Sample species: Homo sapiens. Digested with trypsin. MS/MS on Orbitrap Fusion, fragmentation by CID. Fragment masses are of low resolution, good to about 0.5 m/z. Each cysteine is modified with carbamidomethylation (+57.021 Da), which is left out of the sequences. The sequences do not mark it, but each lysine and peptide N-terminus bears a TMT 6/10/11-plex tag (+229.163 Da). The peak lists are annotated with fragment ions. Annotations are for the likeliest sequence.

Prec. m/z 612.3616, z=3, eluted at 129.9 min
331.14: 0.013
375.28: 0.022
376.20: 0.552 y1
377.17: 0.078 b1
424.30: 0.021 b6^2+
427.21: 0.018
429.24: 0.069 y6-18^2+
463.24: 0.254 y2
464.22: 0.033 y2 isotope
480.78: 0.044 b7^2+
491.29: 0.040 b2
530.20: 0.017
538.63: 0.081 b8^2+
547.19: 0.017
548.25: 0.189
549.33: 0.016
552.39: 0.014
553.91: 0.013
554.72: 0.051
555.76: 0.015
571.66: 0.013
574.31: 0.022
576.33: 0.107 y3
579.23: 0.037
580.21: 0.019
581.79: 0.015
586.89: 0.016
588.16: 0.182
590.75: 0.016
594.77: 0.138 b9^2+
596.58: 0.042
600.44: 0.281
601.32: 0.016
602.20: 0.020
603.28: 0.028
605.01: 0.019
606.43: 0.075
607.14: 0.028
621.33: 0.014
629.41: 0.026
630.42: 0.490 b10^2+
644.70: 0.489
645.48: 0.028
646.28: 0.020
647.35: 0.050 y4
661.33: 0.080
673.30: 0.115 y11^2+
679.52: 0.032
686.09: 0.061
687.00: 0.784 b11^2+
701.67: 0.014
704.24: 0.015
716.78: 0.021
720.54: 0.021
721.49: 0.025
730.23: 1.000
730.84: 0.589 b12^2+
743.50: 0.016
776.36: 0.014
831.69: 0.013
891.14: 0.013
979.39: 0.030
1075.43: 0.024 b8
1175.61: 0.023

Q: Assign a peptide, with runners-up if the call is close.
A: {"M(+15.99)NSVVALDLAISK": "99%"}

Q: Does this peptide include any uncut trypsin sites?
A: It has none.

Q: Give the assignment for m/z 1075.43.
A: Peak at m/z 1075.43, assigned b8: the first 8 residues (MNSVVALD), charge 1+.